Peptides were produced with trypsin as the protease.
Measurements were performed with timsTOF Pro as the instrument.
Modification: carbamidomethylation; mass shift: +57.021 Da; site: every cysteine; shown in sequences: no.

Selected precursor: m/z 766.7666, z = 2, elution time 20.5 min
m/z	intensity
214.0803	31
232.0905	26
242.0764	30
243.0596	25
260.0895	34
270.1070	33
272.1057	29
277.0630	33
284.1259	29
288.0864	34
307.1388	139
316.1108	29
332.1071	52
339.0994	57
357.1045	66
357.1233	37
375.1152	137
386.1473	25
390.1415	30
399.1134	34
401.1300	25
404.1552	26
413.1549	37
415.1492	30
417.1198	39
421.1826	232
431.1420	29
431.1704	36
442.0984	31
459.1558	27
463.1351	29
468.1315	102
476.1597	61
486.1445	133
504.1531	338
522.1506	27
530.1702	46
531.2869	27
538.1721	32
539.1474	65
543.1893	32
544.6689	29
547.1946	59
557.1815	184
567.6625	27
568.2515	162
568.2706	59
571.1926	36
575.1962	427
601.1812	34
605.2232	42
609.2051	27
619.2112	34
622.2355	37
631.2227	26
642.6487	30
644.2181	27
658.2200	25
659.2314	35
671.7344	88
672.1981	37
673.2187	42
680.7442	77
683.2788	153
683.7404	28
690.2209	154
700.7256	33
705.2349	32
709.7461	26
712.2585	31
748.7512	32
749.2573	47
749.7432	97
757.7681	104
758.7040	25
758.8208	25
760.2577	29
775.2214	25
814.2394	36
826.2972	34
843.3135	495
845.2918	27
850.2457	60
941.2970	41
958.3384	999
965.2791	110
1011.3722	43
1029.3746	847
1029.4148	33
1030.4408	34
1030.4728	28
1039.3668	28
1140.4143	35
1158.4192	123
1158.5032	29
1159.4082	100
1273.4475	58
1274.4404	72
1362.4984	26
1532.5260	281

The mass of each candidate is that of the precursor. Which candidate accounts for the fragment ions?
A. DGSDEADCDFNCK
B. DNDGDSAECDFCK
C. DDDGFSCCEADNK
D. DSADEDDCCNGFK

A (DGSDEADCDFNCK). Matched fragment ions of the b and y series: 17 for A, 1 for B, 0 for C and 0 for D.

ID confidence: 99%
Ions assigned: 958.34 = y7, 1029.37 = y8, 843.31 = y6, 575.20 = b6, 504.15 = b5, 1532.53 = prec, 421.18 = y3, 557.18 = b6-H2O, 568.25 = y4, 690.22 = b7, 683.28 = y5, 307.14 = y2, 375.12 = b4, 486.14 = b5-H2O, 1158.42 = y9, 965.28 = b9, 757.77 = prec-H2O++, 671.73 = y11-H2O++, 680.74 = y11++, 1274.44 = y10 isotope, 357.10 = b4-H2O, 476.16 = a5, 850.25 = b8, 1273.45 = y10, 332.11 = internal SDE, 1011.37 = y8-H2O, 941.30 = y7-NH3, 672.20 = b7-H2O, 413.15 = y6-H2O++, 571.19 = y9-NH3++, 1140.41 = y9-H2O, 260.09 = b3, 826.30 = y6-NH3, 242.08 = b3-H2O, 316.11 = internal DEA, 431.14 = internal DEAD, 232.09 = a3, 404.16 = y3-NH3